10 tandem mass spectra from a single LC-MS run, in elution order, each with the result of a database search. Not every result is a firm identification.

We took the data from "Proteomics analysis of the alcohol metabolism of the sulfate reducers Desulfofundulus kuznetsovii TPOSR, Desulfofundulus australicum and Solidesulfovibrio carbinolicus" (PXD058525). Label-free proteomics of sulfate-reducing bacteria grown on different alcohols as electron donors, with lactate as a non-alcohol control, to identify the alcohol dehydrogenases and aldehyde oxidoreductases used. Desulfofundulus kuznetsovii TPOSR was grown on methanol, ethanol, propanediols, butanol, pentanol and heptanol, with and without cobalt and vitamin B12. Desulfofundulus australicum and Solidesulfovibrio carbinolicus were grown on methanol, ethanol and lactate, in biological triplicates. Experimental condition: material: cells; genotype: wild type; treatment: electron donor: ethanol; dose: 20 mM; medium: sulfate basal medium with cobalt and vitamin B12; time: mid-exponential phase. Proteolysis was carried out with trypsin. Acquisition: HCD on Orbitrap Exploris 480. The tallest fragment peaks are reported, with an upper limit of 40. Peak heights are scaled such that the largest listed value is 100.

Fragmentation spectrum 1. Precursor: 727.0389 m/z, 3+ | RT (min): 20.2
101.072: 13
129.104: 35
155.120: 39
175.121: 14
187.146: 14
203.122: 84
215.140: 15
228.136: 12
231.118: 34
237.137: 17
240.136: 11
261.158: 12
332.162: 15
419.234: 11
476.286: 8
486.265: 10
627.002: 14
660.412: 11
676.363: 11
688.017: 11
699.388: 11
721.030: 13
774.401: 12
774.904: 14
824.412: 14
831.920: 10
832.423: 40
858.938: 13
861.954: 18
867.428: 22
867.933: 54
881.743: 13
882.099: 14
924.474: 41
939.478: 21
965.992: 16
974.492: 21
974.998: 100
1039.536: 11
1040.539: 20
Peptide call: VMTLADMEQQNKLKEASNK as its M+1 isotope
Reliability: 85%
Explained peaks:
261.158 → y2 +NK
676.363 → y6
774.401 → y13++
831.920 → y14++ +D
867.428 → y15++ +A
974.492 → y17++ +TL
231.118 → b2 +VM
332.162 → b3 +T
129.104 → y1-H2O
965.992 → y17-NH3++
203.122 → a2
721.030 → prec-NH3+++
101.072 → imm(Q)
774.904 → y13++ isotope
832.423 → y14++ isotope
867.933 → y15++ isotope
974.998 → y17++ isotope

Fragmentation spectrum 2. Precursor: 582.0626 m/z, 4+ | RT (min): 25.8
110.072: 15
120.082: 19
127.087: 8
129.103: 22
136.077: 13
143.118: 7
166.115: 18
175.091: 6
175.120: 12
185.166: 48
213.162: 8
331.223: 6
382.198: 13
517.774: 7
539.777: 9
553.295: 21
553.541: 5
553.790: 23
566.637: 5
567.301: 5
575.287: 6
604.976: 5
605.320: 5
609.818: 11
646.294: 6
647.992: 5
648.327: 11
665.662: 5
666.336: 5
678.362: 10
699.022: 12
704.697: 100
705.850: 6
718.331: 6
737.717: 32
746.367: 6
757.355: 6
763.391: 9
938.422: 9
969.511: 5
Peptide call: LVGLEDRADHLAASLPYGDRR as its M+1 isotope
Reliability: 99%
Explained peaks:
175.120 → y1 +R
331.223 → y2 +R
166.115 → y2++
666.336 → y5 +YGD
763.391 → y6 +P
382.198 → y6++
517.774 → y9++ +ASL
553.295 → y10++ +A
678.362 → y12++ +HL
566.637 → y15+++ +RAD
604.976 → y16+++ +D
647.992 → y17+++ +E
704.697 → y19+++ +GL
737.717 → y20+++ +V
553.541 → y20++++
213.162 → b2 +LV
969.511 → b9
553.790 → b10++ +H
648.327 → y5-H2O
746.367 → y6-NH3
185.166 → a2
110.072 → imm(H)
136.077 → imm(Y)

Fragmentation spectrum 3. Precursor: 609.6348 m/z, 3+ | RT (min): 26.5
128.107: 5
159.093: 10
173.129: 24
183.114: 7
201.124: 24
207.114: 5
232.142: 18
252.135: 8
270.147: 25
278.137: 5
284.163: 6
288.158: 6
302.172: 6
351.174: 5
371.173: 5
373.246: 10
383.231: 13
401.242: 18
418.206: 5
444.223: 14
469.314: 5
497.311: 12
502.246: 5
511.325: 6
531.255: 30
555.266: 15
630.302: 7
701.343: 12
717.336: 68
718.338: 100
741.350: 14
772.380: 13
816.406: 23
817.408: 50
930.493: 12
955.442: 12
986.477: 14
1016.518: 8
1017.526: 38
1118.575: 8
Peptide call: RDVMQAAVDVWHNER as its M+1 isotope
Reliability: 99%
Explained peaks:
418.206 → y3 +NER
555.266 → y4 +H
278.137 → y4++
741.350 → y5 +W
371.173 → y5++
955.442 → y7 +DV
502.246 → b4
630.302 → b5 +Q
701.343 → b6 +A
351.174 → b6++
772.380 → b7 +A
986.477 → b9 +VD
159.093 → imm(W)

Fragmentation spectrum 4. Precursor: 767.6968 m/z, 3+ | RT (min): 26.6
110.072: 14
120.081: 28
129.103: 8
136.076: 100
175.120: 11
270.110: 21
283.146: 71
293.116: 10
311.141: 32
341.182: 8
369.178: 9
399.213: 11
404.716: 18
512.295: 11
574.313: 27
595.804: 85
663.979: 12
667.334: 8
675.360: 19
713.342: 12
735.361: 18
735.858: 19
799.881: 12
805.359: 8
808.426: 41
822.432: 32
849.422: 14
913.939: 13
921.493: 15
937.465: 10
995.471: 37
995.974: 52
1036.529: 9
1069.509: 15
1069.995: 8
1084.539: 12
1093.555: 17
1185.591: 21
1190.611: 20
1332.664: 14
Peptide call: YFYEVEHFTFEPHHVYR as its M+1 isotope
Reliability: 99%
Explained peaks:
175.120 → y1 +R
574.313 → y4 +HVY
808.426 → y6 +PH
404.716 → y6++
937.465 → y7 +E
1084.539 → y8 +F
1185.591 → y9 +T
1332.664 → y10 +F
735.361 → y11++ +H
799.881 → y12++ +E
849.422 → y13++ +V
913.939 → y14++ +E
995.471 → y15++ +Y
663.979 → y15+++
311.141 → b2 +YF
283.146 → a2
293.116 → int YE
110.072 → imm(H)
120.081 → imm(F)
136.076 → imm(Y)
735.858 → y11++ isotope
995.974 → y15++ isotope

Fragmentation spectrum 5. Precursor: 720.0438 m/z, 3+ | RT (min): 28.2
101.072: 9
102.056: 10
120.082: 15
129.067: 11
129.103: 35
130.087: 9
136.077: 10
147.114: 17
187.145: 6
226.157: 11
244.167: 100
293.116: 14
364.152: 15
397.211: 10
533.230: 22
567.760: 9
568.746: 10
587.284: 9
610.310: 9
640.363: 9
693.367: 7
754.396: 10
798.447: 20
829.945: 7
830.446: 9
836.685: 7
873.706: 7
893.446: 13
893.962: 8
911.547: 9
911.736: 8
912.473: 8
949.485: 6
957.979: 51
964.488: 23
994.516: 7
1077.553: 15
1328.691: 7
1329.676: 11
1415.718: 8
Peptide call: GAAGDKSPVEEALIGTPIADPK plus a sodium ion in place of a proton (+21.982 Da), site not determined
Reliability: 40%
Explained peaks:
147.114 → y1 +K
244.167 → y2 +P
640.363 → y6
798.447 → y8 +GT
829.945 → y16++
129.067 → b2 +GA
587.284 → b7
567.760 → b12++
957.979 → b20++
129.103 → y1-H2O
130.087 → y1-NH3
226.157 → y2-H2O
949.485 → b20-NH3++
101.072 → a2
397.211 → int PIAD
102.056 → imm(E)
830.446 → y16++ isotope

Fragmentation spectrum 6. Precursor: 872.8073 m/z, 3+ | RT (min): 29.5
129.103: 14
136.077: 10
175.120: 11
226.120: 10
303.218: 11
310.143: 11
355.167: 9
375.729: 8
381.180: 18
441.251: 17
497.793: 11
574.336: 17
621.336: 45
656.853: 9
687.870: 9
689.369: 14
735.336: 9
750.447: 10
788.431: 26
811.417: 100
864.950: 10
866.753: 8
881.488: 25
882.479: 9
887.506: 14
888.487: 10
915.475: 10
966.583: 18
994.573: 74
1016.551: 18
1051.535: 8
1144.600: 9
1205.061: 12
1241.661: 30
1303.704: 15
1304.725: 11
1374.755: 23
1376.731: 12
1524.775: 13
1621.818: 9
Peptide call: VRHILMMLPPDAPQEVVDAAEKR as its M+1 isotope
Reliability: 99%
Explained peaks:
175.120 → y1 +R
303.218 → y2 +K
574.336 → y5 +AAE
689.369 → y6 +D
788.431 → y7 +V
887.506 → y8 +V
1016.551 → y9 +E
1144.600 → y10 +Q
1241.661 → y11 +P
621.336 → y11++
656.853 → y12++ +A
1524.775 → y14 +PD
1621.818 → y15 +P
811.417 → y15++
750.447 → b6
375.729 → b6++
881.488 → b7 +M
441.251 → b7++
994.573 → b8 +L
497.793 → b8++
1303.704 → b11 +PPD
1374.755 → b12 +A
687.870 → b12++
864.950 → b15++ +PQE
966.583 → a8
226.120 → int PQ
310.143 → int PPD
355.167 → int PQE
381.180 → int PPDA

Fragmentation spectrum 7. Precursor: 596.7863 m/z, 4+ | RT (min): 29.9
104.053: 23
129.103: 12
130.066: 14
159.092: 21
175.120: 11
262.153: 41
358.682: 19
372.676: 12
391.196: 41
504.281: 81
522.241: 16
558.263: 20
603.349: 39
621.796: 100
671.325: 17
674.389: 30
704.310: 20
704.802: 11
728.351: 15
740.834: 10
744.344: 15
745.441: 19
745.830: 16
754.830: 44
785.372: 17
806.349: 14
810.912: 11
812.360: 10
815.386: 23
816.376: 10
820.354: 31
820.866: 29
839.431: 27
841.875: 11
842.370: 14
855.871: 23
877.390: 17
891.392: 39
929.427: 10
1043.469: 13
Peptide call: TGRNEWANNVGGETMAAVIESR + a sodium ion in place of a proton (+21.982 Da) (site open)
Reliability: 90%
Explained peaks:
175.120 → y1 +R
262.153 → y2 +S
391.196 → y3 +E
504.281 → y4 +I
603.349 → y5 +V
674.389 → y6 +A
621.796 → y12++
671.325 → y13++ +V
728.351 → y14++ +N
785.372 → y15++ +N
558.263 → b5
744.344 → b6 +W
372.676 → b6++
815.386 → b7 +A
929.427 → b8 +N
1043.469 → b9 +N
522.241 → b9++
704.310 → b13++
754.830 → b14++ +T
820.354 → b15++ +M
855.871 → b16++ +A
891.392 → b17++ +A
745.830 → b14-H2O++
104.053 → imm(M)
159.092 → imm(W)

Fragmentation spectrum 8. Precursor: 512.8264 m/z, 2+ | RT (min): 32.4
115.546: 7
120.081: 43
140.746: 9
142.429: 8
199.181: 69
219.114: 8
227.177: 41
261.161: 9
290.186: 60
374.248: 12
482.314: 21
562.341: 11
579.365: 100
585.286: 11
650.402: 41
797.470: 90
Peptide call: LLFAPPLPR as its M+1 isotope
Reliability: 99%
Explained peaks:
482.314 → y4
579.365 → y5 +P
290.186 → y5++
650.402 → y6 +A
797.470 → y7 +F
227.177 → b2 +LL
374.248 → b3 +F
562.341 → y5-NH3
199.181 → a2
219.114 → int FA
261.161 → int LF
120.081 → imm(F)

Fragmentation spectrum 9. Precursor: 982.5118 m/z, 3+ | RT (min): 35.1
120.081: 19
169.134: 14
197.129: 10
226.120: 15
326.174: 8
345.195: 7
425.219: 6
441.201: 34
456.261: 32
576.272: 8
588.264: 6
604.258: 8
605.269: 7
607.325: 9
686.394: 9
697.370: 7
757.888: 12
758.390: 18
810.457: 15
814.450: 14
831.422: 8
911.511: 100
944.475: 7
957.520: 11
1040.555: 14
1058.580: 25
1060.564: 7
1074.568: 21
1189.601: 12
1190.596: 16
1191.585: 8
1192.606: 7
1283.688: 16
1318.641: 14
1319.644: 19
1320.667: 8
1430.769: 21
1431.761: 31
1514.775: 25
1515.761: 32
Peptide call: IPIHSYVFTPGAFPVEDYPGAAQQIAR as its M+1 isotope
Reliability: 90%
Explained peaks:
686.394 → y6
814.450 → y8 +GA
911.511 → y9 +P
456.261 → y9++
1074.568 → y10 +Y
1189.601 → y11 +D
1318.641 → y12 +E
1514.775 → y14 +PV
757.888 → y14++
831.422 → y15++ +F
944.475 → y26+++
810.457 → b7
957.520 → b8 +F
1058.580 → b9 +T
1283.688 → b12 +PGA
1430.769 → b13 +F
1190.596 → y22-NH3++
1040.555 → b9-H2O
169.134 → int PV-CO
197.129 → int PV
226.120 → int PGA
326.174 → int PVE
425.219 → int PGAAQ
441.201 → int PVED
697.370 → int PIHSYV
120.081 → imm(F)
758.390 → y14++ isotope
1319.644 → y12 isotope
1431.761 → b13 isotope

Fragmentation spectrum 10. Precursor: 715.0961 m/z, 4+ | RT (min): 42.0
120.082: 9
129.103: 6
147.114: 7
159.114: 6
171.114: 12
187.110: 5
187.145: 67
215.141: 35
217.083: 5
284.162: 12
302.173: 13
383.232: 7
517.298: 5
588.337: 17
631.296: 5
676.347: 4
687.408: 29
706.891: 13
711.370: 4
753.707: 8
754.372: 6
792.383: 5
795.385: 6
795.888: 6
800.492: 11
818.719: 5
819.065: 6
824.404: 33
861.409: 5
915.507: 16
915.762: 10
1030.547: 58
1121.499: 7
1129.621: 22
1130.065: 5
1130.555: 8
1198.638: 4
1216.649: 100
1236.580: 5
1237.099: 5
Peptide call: IGSEPDN[Deamidated]GVNKLFNHLAHEVDEYMK
Reliability: 35%
Other possibilities: IGSEPDNGVN[Deamidated]KLFNHLAHEVDEYMK - 5%; IGSEPDNGVNKLFN[Deamidated]HLAHEVDEYMK - 5%
These differ only in where the modification sits.
Explained peaks (first sequence):
147.114 → y1 +K
1121.499 → y9
1130.065 → y19++
753.707 → y19+++
824.404 → y21+++ +PD
171.114 → b2 +IG
129.103 → y1-H2O
120.082 → imm(F)